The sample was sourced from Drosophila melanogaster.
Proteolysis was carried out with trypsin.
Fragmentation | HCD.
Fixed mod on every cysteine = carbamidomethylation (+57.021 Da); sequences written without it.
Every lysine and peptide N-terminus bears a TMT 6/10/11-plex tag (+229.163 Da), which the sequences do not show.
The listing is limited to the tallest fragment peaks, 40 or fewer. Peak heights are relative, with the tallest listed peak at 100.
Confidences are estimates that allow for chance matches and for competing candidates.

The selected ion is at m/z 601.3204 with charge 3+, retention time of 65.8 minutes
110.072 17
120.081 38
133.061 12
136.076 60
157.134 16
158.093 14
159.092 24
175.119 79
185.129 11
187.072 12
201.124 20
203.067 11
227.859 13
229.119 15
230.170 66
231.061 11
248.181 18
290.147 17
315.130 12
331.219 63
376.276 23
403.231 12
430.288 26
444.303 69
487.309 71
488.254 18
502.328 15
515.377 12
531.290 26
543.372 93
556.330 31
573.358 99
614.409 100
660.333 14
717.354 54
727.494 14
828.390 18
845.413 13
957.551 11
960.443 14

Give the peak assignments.
175.119 y1 +R, 290.147 y2 +D, 403.231 y3 +L, 531.290 y4 +Q, 660.333 y5 +E, 717.354 y6 +G, 845.413 y7 +Q, 960.443 y8 +D, 331.219 b1 +T, 444.303 b2 +L, 543.372 b3 +V, 614.409 b4 +A, 727.494 b5 +L, 957.551 b7 +DD, 158.093 y1-NH3, 828.390 y7-NH3, 515.377 a3, 157.134 int. AL-CO, 185.129 int. AL, 187.072 int. GE, 201.124 int. LD-CO, 203.067 int. DD-CO, 229.119 int. LD, 231.061 int. DD, 315.130 int. QGE, 230.170 tag ion

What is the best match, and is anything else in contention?
TLVALDDQGEQLDR (very high)

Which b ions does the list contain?
b1, b2, b3, b4, b5 and b7.

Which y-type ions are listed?
y1, y2, y3, y4, y5, y6, y7 and y8.

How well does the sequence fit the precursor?
The error is -1.5 ppm, given a calculated m/z of 601.3213.